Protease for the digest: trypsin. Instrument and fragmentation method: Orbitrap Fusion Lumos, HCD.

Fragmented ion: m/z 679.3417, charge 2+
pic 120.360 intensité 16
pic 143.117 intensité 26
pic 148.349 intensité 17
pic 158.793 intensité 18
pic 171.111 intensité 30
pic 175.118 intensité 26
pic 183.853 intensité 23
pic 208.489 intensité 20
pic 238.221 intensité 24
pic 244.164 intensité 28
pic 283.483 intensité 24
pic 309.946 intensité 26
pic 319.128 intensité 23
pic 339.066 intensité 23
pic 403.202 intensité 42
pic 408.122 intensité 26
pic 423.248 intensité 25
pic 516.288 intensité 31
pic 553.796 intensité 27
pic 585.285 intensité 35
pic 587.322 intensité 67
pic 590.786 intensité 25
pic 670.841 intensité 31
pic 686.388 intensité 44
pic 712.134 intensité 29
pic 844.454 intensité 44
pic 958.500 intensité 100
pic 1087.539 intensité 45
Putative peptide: AAQENGTVAINNR
How sure: high
Mods: none | Elemental formula: C54H92N20O21 | Mass error: -4.2 ppm | Explained intensity: 51% | Order not shown by the fragments: A1-Q3, G6-T7
Marked peaks: int(VA-CO) (143.117), int(VA) (171.111), y1 (175.118), y3 (403.202), y4 (516.288), y5 (587.322), y6 (686.388), y8 (844.454), y9 (958.500), y10 (1087.539)